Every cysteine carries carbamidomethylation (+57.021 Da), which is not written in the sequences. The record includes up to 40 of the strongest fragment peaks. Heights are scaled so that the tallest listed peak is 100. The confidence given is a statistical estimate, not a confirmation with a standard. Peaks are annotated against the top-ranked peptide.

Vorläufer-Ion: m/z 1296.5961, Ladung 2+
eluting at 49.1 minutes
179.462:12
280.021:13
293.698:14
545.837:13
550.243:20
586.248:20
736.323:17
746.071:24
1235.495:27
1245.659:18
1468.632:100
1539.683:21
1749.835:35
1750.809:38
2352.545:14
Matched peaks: y6 550.243, internal-PPDFE 586.248, y7 736.323, y13 1468.632, y14 1539.683, y16 1749.835
Peptide: ATYQTMFPIAPPDFEFWSGGDSK - 0.60
Precursor neutral mass: 2591.178 Da

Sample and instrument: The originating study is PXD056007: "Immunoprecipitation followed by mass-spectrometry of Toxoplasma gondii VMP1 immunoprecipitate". Sample origin: Toxoplasma gondii RH. Proteolysis: trypsin. Instrument = Q Exactive HF; fragmentation = HCD.